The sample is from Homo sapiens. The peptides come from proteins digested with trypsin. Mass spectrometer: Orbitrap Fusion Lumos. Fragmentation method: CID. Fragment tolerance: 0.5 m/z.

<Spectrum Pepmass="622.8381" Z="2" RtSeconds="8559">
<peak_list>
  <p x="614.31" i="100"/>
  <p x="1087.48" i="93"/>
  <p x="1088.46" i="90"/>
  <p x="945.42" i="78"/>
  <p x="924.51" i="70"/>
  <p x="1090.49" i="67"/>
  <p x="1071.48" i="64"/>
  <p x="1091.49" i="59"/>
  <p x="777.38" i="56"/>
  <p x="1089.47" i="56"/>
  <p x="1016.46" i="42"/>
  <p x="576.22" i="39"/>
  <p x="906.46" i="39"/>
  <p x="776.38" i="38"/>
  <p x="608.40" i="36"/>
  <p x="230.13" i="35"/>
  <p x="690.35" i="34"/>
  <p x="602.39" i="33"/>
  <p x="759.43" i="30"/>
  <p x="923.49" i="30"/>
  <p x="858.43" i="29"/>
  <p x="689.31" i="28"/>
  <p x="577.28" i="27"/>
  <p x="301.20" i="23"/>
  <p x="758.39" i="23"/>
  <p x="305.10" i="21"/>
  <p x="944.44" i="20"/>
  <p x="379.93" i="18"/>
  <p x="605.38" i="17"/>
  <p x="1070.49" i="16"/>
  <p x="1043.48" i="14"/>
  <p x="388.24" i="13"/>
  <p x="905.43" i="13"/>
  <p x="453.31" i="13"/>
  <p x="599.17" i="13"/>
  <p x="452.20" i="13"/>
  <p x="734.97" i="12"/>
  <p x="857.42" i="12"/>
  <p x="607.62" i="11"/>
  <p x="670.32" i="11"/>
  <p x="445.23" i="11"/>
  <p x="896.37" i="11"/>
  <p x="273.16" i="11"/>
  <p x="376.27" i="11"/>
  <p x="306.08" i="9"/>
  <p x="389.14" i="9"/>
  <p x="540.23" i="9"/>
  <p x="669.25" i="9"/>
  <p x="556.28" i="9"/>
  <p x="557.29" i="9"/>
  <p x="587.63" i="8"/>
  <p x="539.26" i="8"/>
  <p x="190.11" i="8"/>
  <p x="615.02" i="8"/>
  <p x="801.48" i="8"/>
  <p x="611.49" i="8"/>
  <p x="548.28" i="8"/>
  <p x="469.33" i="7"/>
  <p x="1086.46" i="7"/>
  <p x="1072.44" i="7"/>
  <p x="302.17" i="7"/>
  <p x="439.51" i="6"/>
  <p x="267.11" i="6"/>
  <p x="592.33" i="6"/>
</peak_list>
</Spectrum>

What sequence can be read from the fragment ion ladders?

Taking the precursor at m/z 622.8381 with its charge of 2+, we get a neutral mass of 1243.662 Da.

Reading the y ions from the C-terminus, with water plus a proton (19.018) as the start:
y? 469.33: +450.31 = an open gap
y? 556.28: +86.95 = S
y? 669.25: +112.97 = L/I
y? 857.42: +188.17 = perhaps G + M, or S + T (order unknown)
y? 944.44: +87.02 = S
Interval from the last y ion to the full peptide (MH+): 300.23 = A with the terminal +229.16

b-ion series, N-terminus onward, starting at 1.007 (a proton):
b1 301.20: +300.19 = A with the terminal +229.16
b2 388.24: +87.04 = S
b3 445.23: +56.99 = G
b4 576.22: +130.99 = M
b5 689.31: +113.09 = L/I
b6 776.38: +87.07 = S
b7 923.49: +147.11 = F
b8 1070.49: +147.00 = F
From the final b ion to the whole peptide (MH+ minus water): 156.17 = R

With a calculated mass of 1243.659 Da, (tmt)-ASGMLSFFR is the matched peptide. Caveat: nothing in these steps tells L from I.

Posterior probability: 99%
Peak assignments: [(273.16, "a1"), (301.20, "b1"), (305.10, "y2-17"), (388.24, "b2"), (445.23, "b3"), (452.20, "y3-17"), (469.33, "y3"), (539.26, "y4-17"), (548.28, "a4"), (556.28, "y4"), (576.22, "b4"), (669.25, "y5"), (689.31, "b5"), (758.39, "b6-18"), (776.38, "b6"), (857.42, "y7"), (905.43, "b7-18"), (923.49, "b7"), (944.44, "y8"), (1070.49, "b8")]